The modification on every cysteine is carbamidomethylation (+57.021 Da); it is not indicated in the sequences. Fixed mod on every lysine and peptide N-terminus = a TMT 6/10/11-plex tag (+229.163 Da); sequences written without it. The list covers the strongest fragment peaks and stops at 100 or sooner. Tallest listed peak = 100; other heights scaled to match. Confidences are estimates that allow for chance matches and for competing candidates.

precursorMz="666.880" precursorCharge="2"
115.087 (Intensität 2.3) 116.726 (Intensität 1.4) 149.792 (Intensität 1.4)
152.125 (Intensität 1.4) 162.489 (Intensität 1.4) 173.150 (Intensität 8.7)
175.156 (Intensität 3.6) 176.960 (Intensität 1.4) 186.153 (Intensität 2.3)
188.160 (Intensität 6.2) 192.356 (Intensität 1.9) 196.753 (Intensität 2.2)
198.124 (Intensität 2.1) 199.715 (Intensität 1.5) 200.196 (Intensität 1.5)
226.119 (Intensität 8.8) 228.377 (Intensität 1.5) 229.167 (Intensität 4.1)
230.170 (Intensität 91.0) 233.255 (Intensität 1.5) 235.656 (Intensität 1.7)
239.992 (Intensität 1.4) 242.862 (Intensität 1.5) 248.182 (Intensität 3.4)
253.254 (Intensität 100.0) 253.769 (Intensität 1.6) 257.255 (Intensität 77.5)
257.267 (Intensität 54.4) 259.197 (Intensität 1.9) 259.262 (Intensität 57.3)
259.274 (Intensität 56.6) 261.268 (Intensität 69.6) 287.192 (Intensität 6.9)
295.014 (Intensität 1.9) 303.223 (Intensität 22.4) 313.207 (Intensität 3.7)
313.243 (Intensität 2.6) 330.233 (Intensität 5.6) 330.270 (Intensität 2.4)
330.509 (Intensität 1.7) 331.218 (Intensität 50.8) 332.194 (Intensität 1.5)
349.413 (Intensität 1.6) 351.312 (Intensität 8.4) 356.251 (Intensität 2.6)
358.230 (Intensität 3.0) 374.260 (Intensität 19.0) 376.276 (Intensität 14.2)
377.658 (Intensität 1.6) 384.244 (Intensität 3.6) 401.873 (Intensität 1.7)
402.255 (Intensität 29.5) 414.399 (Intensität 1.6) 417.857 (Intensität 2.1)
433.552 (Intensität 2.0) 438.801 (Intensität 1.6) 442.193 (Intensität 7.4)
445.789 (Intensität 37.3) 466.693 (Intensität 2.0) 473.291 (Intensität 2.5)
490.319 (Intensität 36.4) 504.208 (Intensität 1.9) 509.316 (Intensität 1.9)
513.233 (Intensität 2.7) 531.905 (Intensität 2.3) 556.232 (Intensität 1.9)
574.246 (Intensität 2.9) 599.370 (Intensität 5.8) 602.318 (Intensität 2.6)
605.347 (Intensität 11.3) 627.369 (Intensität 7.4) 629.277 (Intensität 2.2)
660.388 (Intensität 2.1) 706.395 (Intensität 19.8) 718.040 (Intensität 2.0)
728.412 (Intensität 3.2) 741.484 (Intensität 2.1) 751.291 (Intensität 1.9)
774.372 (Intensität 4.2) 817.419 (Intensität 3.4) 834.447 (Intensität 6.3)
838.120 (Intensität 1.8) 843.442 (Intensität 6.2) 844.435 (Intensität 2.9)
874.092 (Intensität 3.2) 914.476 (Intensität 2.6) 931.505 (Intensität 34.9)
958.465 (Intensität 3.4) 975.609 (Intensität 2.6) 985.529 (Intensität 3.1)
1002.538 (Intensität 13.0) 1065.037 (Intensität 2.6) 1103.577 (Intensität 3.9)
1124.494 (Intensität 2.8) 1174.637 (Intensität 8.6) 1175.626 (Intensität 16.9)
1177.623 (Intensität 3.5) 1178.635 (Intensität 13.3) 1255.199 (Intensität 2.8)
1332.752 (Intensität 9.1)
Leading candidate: TAPQTDNK - very high
Theoretical neutral mass: 1331.7451 Da
Intensity explained: 37%
Bond coverage: 7 of 7
From protein: Plasminogen activator inhibitor 1 RNA-binding protein (MGAL_10B089879, A0A8B6ER32)
Protein positions: 56-63
Protein's organism: Mytilus galloprovincialis
Measured neutral mass: 1331.745 Da
Annotation: 230.170 tag ion, 303.223 a1, 331.218 b1, 374.260 a2, 376.276 y1, 384.244 b2-H2O, 402.255 b2, 442.193 internal PQTD, 473.291 y2-NH3, 490.319 y2, 599.370 a4, 605.347 y3, 627.369 b4, 706.395 y4, 728.412 b5, 817.419 y5-NH3, 834.447 y5, 843.442 b6, 914.476 y6-NH3, 931.505 y6, 1002.538 y7, 1332.752 parent

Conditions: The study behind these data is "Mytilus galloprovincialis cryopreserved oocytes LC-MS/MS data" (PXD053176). The sample under study is from Mytilus galloprovincialis. Digested with trypsin. The instrument used was LTQ Orbitrap Elite.